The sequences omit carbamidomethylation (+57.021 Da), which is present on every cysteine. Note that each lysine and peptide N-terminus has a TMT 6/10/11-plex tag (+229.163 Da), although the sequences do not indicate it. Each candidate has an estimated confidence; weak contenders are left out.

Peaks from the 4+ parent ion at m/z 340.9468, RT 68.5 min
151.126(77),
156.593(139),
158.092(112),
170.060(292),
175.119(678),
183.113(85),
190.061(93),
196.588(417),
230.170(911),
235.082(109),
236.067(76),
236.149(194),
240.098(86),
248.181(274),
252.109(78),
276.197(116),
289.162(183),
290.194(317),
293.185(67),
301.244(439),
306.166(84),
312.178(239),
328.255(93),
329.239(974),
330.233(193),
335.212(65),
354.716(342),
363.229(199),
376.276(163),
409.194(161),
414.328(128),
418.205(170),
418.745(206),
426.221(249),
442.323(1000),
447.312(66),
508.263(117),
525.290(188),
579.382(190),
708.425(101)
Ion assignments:
ion	m/z
y1 +R	175.119
y2 +H	312.178
y2^2	156.593
y3 +N	426.221
y4 +V	525.290
b1 +V	329.239
b2 +I	442.323
b3 +H	579.382
b3^2	290.194
b4 +E	708.425
b4^2	354.716
b5^2 +Q	418.745
y1-NH3	158.092
y3-NH3	409.194
y4-NH3	508.263
a1	301.244
a2	414.328
int NH	252.109
intact tag	230.170
Candidates, best first: {"VIHEQVNHR": "very high"}
Modifications: only the fixed ones
Molecular formula: C56[13C]4H98N19[15N]O16
Precursor mass error: +0.5 ppm
Intensity explained: 68%
Bonds covered: 8 of 8
Observed mass: 1359.758 Da
Residues the ladder does not order: none

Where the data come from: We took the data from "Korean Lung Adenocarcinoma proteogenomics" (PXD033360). The sample comes from Homo sapiens. The sample: material: lung tissue; clinical group: never-smoker lung adenocarcinoma without EGFR or ALK alteration; extract: tryptic peptides, high-pH reversed-phase fraction, global proteome; fraction: 12. Digestion was done with trypsin. Fragmentation was carried out by HCD, with Q Exactive as the instrument.